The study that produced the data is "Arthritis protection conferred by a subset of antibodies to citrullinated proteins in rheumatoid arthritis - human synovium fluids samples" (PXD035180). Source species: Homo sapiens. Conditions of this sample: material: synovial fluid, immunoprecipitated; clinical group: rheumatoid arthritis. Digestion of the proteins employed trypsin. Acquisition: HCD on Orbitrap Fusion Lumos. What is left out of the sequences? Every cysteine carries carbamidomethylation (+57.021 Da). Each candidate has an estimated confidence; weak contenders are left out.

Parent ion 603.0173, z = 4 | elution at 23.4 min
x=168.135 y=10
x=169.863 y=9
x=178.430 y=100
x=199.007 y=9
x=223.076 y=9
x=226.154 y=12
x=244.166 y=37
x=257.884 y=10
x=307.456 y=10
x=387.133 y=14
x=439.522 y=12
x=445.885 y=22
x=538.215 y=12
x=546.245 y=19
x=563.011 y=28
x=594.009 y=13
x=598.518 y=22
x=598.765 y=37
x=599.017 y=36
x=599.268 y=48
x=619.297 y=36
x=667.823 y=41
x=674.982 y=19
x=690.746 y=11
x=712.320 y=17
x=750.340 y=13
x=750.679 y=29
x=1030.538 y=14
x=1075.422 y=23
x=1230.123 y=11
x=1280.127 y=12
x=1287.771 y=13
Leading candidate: CPEPKSCDTPPPCPRCPEPK (confidence 0.90)
Modified residues: only the fixed ones; Matched intensity: 57%; Bonds covered: 5 of 19; Protein: Immunoglobulin heavy constant gamma 3 (IGHG3, P01860); Residues: 114-133
Fragment assignments: 226.15 y2-H2O, 244.17 y2, 387.13 b3, 538.22 b9++, 563.01 y19++++, 598.52 p-H2O++++, 598.77 p-NH3++++, 599.02 p-NH3++++ 13C, 599.27 p-NH3++++ 13C2, 619.30 y10++, 667.82 y11++, 674.98 y17+++, 750.34 y19+++, 750.68 y19+++ 13C, 1075.42 b9